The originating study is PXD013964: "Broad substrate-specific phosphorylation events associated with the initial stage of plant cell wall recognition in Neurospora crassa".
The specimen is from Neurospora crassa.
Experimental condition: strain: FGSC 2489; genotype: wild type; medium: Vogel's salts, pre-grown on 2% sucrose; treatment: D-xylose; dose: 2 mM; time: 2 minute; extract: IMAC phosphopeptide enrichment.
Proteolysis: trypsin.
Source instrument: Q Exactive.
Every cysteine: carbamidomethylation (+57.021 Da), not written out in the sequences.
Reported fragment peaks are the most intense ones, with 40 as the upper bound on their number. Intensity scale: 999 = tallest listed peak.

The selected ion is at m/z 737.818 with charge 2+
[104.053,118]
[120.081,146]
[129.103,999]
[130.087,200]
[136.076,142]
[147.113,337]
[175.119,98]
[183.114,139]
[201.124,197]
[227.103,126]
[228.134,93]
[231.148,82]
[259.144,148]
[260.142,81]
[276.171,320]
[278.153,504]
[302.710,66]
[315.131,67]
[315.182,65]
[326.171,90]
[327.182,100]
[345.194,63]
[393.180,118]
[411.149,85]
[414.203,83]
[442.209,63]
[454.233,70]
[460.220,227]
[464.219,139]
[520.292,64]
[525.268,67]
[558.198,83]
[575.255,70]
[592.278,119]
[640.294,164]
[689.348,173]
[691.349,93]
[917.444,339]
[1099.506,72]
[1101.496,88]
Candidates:
  KFS(ph)DPEVQADMK [99%]
Share of listed intensity explained: 80%; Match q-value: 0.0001; Organism: Neurospora crassa; Residues whose order the peaks leave open: K1-F2, S3-D4, P5-E6
Identified fragments: 147.113 [y1] | 278.153 [y2] | 393.180 [y3] | 464.219 [y4] | 592.278 [y5] | 691.349 [y6] | 917.444 [y8] | 276.171 [b2] | 558.198 [b4] | 129.103 [y1-H2O] | 130.087 [y1-NH3] | 260.142 [y2-H2O] | 575.255 [y5-NH3] | 1101.496 [y10-H3PO4] | 259.144 [b2-NH3] | 345.194 [b3-H3PO4] | 460.220 [b4-H3PO4] | 1099.506 [b10-H3PO4] | 227.103 [int(PE)] | 228.134 [int(VQ)] | 315.131 [int(QAD)] | 326.171 [int(PEV)] | 414.203 [int(VQAD)] | 454.233 [int(PEVQ)] | 525.268 [int(PEVQA)] | 640.294 [int(PEVQAD)] | 104.053 [imm. M] | 120.081 [imm. F]